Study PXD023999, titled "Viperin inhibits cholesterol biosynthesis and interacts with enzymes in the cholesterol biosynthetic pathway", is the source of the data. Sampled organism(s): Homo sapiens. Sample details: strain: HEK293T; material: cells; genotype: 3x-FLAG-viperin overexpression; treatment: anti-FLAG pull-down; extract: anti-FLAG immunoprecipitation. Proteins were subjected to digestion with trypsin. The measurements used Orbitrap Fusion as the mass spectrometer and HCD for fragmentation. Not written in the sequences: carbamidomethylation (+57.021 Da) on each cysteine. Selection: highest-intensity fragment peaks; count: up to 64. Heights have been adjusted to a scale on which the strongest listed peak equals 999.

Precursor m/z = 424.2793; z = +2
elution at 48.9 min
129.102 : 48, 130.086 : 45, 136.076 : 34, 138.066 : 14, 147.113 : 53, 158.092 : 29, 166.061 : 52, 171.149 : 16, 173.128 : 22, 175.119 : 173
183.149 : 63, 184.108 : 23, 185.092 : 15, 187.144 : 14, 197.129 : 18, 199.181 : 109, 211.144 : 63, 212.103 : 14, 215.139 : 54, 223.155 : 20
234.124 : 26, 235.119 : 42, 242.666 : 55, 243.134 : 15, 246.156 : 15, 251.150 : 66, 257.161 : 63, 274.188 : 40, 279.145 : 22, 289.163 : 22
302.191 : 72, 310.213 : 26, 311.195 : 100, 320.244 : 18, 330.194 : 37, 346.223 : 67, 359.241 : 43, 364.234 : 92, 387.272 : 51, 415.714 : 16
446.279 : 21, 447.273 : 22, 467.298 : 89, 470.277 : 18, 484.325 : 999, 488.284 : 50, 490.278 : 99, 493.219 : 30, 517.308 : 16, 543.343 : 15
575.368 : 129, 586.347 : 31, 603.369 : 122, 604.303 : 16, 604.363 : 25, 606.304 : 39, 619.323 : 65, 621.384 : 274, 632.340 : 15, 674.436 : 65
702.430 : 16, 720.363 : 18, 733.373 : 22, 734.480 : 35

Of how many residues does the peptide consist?
Peptide length = 7 residues.

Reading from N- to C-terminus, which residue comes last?
Arginine, i.e. R.

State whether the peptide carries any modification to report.
No modification to report.

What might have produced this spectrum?
IIHPIVR (99%)

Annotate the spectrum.
y1-NH3 158.092
y1 175.119
internal PI-CO 183.149
a2 199.181
internal PI 211.144
internal IH-CO 223.155
internal HP 235.119
y4++ 242.666
internal IH 251.150
y2-NH3 257.161
y2 274.188
internal PIV 310.213
y5++ 311.195
b3-H2O 346.223
b3 364.234
y3 387.272
internal HPIV 447.273
y4-NH3 467.298
y4 484.325
y5-NH3 604.363
y5 621.384

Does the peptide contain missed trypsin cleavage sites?
None present.